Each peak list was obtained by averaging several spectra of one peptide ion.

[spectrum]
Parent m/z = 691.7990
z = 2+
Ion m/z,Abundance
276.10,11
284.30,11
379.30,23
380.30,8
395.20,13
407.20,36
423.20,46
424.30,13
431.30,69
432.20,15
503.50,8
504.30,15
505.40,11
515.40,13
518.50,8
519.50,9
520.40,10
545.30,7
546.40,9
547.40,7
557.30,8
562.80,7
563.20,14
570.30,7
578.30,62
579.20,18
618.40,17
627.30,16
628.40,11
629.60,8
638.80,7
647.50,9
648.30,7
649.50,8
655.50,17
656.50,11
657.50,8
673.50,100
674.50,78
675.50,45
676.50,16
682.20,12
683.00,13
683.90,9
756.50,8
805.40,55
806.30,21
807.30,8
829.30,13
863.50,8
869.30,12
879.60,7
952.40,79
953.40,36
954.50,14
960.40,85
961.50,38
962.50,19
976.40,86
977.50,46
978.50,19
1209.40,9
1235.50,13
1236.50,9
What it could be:
#1 MAGFPPGM[+15.9949]FPWE (45%)
#2 M[+15.9949]AGFPPGMFPWE (45%)
Annotation, taking the likeliest candidate:
- 379.30: a4
- 407.20: b4
- 431.30: y3
- 432.20: y3 isotope
- 504.30: b5
- 578.30: y4
- 579.20: y4 isotope
- 683.00: parent-H2O++
- 805.40: b8
- 806.30: b8 isotope
- 879.60: y7
- 952.40: b9
- 953.40: b9 isotope
- 976.40: y8
- 977.50: y8 isotope
- 1235.50: b11
- 1236.50: b11 isotope

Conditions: The sample is from Rattus norvegicus. Ion dissociation was performed by CID. Low-resolution MS/MS; allow 0.5 m/z on fragment masses.